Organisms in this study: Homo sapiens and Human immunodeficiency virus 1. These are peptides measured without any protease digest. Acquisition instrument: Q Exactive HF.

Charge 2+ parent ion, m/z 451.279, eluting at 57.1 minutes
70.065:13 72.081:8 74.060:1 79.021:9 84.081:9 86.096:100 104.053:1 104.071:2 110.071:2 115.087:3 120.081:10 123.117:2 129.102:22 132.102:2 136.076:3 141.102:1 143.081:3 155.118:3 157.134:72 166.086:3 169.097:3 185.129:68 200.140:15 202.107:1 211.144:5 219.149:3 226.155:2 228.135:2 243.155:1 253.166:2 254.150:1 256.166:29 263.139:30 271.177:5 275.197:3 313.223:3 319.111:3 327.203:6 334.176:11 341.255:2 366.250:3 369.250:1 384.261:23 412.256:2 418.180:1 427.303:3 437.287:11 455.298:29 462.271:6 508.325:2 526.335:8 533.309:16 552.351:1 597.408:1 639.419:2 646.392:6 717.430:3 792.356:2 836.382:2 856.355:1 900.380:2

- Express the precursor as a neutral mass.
  The value is 900.543 Da, the product of (m/z − 1.00728) and 2.

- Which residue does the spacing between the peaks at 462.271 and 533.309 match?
  Difference 71.038, in line with alanine (A) (residue mass 71.037).

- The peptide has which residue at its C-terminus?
  Phenylalanine, F.

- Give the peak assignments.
  70.065 imm(P)
84.081 imm(K-NH3)
86.096 imm(L/I)
115.087 int. AA-CO
120.081 imm(F)
141.102 int. AP-CO
143.081 int. AA
157.134 a2+
166.086 y1+
169.097 int. AP
185.129 b2+
200.140 int. AK
256.166 b3+
263.139 y2+
271.177 int. AKA
313.223 int. LAK
327.203 int. AALA
334.176 y3+
341.255 a4+
369.250 b4+
384.261 int. ALAK
462.271 y4+
533.309 y5+
639.419 b7+
646.392 y6+
717.430 y7+

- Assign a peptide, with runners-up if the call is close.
  LAALAKAPF - high, 99%